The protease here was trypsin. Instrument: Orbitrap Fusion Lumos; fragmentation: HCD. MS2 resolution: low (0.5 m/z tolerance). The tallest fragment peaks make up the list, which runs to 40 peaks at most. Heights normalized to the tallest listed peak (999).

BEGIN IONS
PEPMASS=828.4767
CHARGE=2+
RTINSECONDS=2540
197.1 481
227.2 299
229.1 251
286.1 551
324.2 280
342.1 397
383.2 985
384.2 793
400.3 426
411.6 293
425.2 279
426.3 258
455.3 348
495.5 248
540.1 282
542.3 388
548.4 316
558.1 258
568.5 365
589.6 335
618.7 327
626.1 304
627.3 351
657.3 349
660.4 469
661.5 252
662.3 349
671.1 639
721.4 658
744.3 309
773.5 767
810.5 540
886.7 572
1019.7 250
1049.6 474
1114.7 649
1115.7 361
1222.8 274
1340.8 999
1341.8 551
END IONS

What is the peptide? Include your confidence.
ITTPEDLIIAESIIK
Confidence in the match: 0.99
Not ruled out: none

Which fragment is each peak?
mz,ion
197.1,b2-H2O
542.3,b5
558.1,y10^2
589.6,y5
657.3,b6
660.4,y6
661.5,y6 isotope
671.1,y12^2
721.4,y13^2
773.5,y7
886.7,y8
1049.6,b10-H2O
1114.7,y10
1115.7,y10 isotope
1340.8,y12
1341.8,y12 isotope